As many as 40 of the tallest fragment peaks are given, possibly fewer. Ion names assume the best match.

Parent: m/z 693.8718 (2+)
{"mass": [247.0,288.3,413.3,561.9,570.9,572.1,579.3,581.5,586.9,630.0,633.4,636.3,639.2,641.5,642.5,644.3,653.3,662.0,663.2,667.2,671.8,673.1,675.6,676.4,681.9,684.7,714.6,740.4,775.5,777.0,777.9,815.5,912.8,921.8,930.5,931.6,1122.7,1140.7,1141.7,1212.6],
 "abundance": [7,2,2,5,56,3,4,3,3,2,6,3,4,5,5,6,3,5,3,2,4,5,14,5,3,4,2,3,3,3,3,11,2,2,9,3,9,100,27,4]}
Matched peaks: b2 at 247.0, y2 at 288.3, y10^2 at 570.9, y11^2 at 644.3, b6 at 673.1, y7 at 815.5, y8 at 930.5, y8 13C at 931.6, y10-18 at 1122.7, y10 at 1140.7, y10 13C at 1141.7, b11 at 1212.6
Top candidate: VM(+15.99)PLDTPTDILR [0.99]
Mods: oxidation on M2 | Elemental formula: C60H103N15O20S | Mass error: +4.8 ppm | Share of listed intensity explained: 69% | Cleavages seen: 7 of 11 | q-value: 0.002 | Protein: GMP synthase (glutamine-hydrolyzing) (Tb07.43M14.550, Q57V01) | Location: 38-49 | Observed mass: 1385.729 Da

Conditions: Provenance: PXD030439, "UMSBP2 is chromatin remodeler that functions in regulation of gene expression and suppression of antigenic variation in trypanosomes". The sample comes from Trypanosoma brucei. Conditions of this sample: material: cell lysate; treatment: affinity pull-down with TbUMSBP2 bait; extract: high-salt eluate, SDS-PAGE gel band, tryptic digest. The proteins underwent trypsin digestion. Peptides were fragmented with CID and the spectra were recorded on LTQ Orbitrap. Fragment m/z values are accurate only to about 0.5.